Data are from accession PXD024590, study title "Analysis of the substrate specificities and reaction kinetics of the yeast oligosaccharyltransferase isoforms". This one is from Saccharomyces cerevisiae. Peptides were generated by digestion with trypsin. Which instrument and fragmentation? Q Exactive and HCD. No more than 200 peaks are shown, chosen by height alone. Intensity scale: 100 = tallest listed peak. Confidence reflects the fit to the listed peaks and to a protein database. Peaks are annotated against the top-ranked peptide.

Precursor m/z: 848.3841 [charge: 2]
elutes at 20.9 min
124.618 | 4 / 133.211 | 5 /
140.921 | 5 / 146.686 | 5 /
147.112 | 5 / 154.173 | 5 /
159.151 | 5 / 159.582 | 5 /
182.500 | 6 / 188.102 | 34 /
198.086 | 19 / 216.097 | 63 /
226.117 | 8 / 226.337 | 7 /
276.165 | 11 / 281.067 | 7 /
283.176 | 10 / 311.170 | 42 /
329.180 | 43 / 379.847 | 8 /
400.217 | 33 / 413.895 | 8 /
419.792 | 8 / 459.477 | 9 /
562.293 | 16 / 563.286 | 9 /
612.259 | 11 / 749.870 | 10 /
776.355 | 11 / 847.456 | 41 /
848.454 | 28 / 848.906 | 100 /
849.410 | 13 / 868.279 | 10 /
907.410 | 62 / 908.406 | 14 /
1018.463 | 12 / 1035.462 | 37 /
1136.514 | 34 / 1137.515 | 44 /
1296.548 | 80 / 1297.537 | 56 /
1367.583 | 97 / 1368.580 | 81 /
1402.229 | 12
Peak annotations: 276.165 y2 +TR, 562.293 y5 +SQA, 907.410 y8 +SEE, 1035.462 y9 +Q, 1136.514 y10 +T, 1296.548 y11 +C[+57.0215], 1367.583 y12 +A, 216.097 b2 +NT, 329.180 b3 +I, 400.217 b4 +A, 198.086 b2-H2O, 311.170 b3-H2O, 188.102 a2, 908.406 y8 M+1, 1137.515 y10 M+1, 1368.580 y12 M+1
Candidate sequences:
  NTIAC[+57.0215]TQSEESQATR (0.99)
Molecular formula: C65H110N22O29S; Precursor error: +0.4 ppm; Matched intensity: 63%; Bond coverage: 8 of 14; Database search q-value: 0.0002; Protein match: Uncharacterized transporter YNL095C (YNL095C, P53932); Protein positions: 270-284